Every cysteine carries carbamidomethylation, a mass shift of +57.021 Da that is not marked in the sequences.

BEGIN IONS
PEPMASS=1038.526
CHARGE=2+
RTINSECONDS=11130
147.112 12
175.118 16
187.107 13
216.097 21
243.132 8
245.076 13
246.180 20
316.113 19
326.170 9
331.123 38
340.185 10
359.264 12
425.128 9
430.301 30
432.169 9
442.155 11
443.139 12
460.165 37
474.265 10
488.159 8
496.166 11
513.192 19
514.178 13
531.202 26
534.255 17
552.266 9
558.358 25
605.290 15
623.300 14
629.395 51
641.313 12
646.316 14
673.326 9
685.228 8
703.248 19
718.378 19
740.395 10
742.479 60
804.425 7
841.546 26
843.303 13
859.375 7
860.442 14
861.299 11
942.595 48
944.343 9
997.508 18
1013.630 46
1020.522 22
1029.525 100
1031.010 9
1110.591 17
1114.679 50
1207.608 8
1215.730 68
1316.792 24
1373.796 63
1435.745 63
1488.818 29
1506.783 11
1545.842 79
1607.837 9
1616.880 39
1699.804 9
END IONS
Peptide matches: {"EPLETAPLDIHTLGDDALR": "fairly high"}
PTMs: none
Intensity explained: 25%
Bond coverage: 10 of 18
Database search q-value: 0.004
Order not fixed by the main ion series: E1-L3, P7-D9, T12-L13, G14-D15, D16-L18
Assignments: 175.118 [y_1], 474.265 [y_4], 646.316 [y_6], 860.442 [y_8], 997.508 [y_9], 1110.591 [y_10], 1435.745 [y_13], 718.378 [y_13^2], 1506.783 [y_14], 1607.837 [y_15], 804.425 [y_15^2], 340.185 [b_3], 641.313 [b_6], 1207.608 [y_11-H2O], 552.266 [b_5-H2O], 623.300 [b_6-H2O], 1699.804 [b_16-H2O], 1029.525 [prec-H2O^2], 326.170 [PLD internal]

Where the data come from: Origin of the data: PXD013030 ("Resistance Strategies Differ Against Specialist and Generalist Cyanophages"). The sample: organism: Synechococcus; treatment: cyanophage infection. Digestion protease: trypsin. Mass spectrometer: Q Exactive. Fragmentation method: HCD.